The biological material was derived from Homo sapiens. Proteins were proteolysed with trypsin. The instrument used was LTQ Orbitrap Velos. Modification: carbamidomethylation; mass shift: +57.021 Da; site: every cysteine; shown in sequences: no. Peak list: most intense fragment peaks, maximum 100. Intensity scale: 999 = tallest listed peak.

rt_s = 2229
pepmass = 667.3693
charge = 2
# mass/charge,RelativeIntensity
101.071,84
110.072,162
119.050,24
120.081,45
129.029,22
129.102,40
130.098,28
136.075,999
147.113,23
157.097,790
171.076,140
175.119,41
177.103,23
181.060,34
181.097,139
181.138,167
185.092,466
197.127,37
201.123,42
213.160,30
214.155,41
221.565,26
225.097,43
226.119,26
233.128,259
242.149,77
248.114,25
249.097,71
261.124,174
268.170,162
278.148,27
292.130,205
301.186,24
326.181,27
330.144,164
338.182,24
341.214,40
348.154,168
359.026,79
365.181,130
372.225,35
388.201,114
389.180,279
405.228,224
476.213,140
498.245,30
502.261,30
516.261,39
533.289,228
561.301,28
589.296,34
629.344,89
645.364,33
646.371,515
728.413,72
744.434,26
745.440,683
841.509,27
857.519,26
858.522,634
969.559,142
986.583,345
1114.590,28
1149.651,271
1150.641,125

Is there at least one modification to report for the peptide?
Yes, record a heavy SILAC label on R11.

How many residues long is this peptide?
It contains 11 residues.

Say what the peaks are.
181.138 y1, 268.170 y2, 405.228 y3, 533.289 y4, 646.371 y5, 745.440 y6, 858.522 y7, 986.583 y8, 1149.651 y9, 185.092 b2, 348.154 b3, 476.213 b4, 589.296 b5, 388.201 y3-NH3, 516.261 y4-NH3, 629.344 y5-NH3, 728.413 y6-NH3, 969.559 y8-NH3, 330.144 b3-H2O, 157.097 a2, 561.301 a5, 213.160 internal-LV, 214.155 internal-QL-CO, 225.097 internal-HS, 233.128 internal-PY-CO, 242.149 internal-QL, 261.124 internal-PY, 292.130 internal-YQ, 389.180 internal-PYQ, 101.071 imm Q, 110.072 imm H, 136.075 imm Y

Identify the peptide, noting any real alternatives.
SPYQLVLQHSR(+6.02)
Match confidence: 99%

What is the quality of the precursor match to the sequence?
The theoretical m/z is 667.3696, which gives an error of -0.4 ppm.

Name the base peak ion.
The peak at m/z 136.075 is imm Y: the immonium ion of tyrosine.

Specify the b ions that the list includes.
b2, b3, b4 and b5.